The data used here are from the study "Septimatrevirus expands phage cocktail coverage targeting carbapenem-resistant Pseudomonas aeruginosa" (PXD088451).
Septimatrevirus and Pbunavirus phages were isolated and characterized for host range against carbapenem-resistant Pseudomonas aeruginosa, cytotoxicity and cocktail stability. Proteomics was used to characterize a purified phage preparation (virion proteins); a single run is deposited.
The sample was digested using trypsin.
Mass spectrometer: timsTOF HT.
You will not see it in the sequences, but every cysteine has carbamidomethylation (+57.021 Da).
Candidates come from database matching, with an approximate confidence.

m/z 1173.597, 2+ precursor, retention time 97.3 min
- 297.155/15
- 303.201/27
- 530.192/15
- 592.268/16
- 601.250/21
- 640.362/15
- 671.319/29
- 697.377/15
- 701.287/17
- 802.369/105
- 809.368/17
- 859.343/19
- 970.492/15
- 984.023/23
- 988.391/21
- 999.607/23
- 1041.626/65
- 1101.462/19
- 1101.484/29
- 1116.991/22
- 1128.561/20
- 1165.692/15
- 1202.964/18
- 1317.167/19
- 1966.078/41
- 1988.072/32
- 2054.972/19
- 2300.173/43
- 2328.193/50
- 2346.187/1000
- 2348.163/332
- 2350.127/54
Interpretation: YESGYTEGTIGFGVDAIGLLGVK - 90%
PTMs: none
Formula: C107H164N24O35
Matched intensity: 54%
Bond coverage: 6 of 22
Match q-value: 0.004
Observed mass: 2345.179 Da
Order not fixed by the main ion series: Y1-S3, G4-T6, E7-T9, G11-F12, G13-L20, G21-K23
What each peak is:
303.201: y3
701.287: b6
984.023: y20^2
988.391: b9
1041.626: y11
1101.484: b10
2346.187: precursor